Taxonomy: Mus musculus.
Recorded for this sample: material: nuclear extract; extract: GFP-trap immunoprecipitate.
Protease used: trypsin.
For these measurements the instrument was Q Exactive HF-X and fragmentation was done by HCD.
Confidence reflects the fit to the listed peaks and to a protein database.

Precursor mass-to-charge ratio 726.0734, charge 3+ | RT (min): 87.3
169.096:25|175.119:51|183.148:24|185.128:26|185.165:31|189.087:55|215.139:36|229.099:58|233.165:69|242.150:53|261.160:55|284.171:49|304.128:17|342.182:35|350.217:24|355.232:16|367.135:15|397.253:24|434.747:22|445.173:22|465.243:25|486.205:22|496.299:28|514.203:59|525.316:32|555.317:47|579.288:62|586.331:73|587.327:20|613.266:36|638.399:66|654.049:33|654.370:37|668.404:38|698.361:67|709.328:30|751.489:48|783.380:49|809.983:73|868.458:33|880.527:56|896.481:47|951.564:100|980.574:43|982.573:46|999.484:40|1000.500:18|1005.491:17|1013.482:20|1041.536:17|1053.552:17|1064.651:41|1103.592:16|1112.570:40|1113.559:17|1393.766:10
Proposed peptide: DTPMLPKDTILAELLQIHK, probability 0.99
Modified residues: none
Error: +0.5 ppm
Intensity explained: 39%
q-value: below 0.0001
From protein: Transcriptional regulator ATRX (Atrx, Q61687)
Species: Mus musculus
Precursor neutral mass: 2175.198 Da
Order taken from the database: D1-T2, P3-M4, P6-T9, H18-K19
Marked peaks:
189.09  a2
284.17  y2
355.23  internal LLQ
397.25  y3
445.17  b4
525.32  y4
555.32  internal PKDTI
638.40  y5
654.05  y17+++
668.40  internal PKDTIL
751.49  y6
809.98  y14++
880.53  y7
951.56  y8
980.57  y17++
999.48  b9
1064.65  y9
1112.57  b10